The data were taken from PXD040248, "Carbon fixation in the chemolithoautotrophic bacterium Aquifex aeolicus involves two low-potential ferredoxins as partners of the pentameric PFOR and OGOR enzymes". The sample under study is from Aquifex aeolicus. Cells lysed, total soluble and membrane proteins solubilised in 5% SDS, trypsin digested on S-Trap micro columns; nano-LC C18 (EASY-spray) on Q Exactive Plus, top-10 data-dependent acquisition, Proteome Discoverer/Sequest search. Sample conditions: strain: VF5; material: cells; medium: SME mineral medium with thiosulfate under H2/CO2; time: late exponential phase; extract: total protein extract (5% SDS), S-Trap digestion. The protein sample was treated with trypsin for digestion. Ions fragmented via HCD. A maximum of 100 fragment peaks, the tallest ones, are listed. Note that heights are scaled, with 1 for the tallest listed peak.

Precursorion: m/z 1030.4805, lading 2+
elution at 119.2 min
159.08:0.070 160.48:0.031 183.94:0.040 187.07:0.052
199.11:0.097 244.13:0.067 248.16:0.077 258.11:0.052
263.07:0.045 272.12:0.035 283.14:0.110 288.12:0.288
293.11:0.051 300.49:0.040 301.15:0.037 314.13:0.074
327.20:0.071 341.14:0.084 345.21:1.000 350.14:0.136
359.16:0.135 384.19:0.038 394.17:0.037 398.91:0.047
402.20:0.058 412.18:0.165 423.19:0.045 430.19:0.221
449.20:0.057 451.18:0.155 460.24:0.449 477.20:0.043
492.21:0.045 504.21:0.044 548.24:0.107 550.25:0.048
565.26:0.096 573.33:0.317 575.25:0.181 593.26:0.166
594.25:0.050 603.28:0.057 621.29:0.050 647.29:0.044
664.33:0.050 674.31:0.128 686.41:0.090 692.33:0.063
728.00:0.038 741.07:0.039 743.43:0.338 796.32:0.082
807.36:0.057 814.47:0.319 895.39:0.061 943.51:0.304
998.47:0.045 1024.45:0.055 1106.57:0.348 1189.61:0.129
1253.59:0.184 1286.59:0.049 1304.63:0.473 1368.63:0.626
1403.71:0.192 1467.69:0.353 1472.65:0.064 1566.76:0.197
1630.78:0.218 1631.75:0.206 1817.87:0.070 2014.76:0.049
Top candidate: AATGEYVDM[+15.9949]YEAGIIDPTK (99%)
Modified residues: oxidation on M9 | Intensity explained: 82% | Backbone bonds with an ion: 15 of 18 | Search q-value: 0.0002 | Species: Aquifex aeolicus | Cleavage: one end was not made by the enzyme
Fragment assignments: 159.08 = int(TG); 187.07 = int(GE); 199.11 = int(PT); 244.13 = b3; 248.16 = y2; 258.11 = int(EAG); 263.07 = int(DM[+15.9949]); 283.14 = b4-H2O; 288.12 = int(TGE); 293.11 = int(EY); 301.15 = b4; 314.13 = int(DPT); 327.20 = y3-H2O; 345.21 = y3; 350.14 = int(GEY); 359.16 = int(ATGE); 402.20 = a5; 412.18 = b5-H2O; 430.19 = b5; 449.20 = int(GEYV); 451.18 = int(TGEY); 460.24 = y4; 565.26 = a6; 573.33 = y5; 575.25 = b6-H2O; 593.26 = b6; 664.33 = a7; 674.31 = b7-H2O; 686.41 = y6; 692.33 = b7; 743.43 = y7; 807.36 = b8; 814.47 = y8; 943.51 = y9; 998.47 = p-CH4SO 2+; 1106.57 = y10; 1189.61 = y11-CH4SO; 1253.59 = y11; 1304.63 = y12-CH4SO; 1368.63 = y12; 1403.71 = y13-CH4SO; 1467.69 = y13; 1566.76 = y14-CH4SO